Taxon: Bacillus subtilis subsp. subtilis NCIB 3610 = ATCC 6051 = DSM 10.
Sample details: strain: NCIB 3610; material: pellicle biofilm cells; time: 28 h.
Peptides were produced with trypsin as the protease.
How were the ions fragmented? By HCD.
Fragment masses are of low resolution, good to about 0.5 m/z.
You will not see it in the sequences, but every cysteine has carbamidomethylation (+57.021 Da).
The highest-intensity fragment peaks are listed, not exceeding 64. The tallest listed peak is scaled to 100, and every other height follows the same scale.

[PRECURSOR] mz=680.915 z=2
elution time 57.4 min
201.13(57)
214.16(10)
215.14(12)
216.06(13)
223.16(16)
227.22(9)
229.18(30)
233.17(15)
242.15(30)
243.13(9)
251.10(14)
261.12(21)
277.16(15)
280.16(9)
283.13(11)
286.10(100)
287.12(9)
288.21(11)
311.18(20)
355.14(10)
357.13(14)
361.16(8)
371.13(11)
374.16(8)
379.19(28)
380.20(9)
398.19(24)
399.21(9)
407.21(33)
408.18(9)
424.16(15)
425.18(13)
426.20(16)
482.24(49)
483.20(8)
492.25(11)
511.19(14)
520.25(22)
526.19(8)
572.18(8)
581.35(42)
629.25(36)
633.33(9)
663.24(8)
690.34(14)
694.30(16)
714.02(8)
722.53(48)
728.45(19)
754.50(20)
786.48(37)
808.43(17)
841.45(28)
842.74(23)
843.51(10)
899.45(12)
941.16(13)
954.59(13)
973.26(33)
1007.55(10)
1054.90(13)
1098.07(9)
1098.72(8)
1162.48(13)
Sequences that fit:
1. (pyro)-QPVVILVGPTAVGK	0.90
Molecular formula: C64H109N15O17 | Bonds covered: 6 of 13 | Organism: Bacillus subtilis | Measured neutral mass: 1359.815 Da
Annotation:
280.16  a3
286.10  y3-NH3
357.13  y4-NH3
374.16  y4
379.19  a4
407.21  b4
408.18  b4 13C
492.25  a5
520.25  b5
572.18  y6
629.25  y7
633.33  b6
728.45  y8
841.45  y9
954.59  y10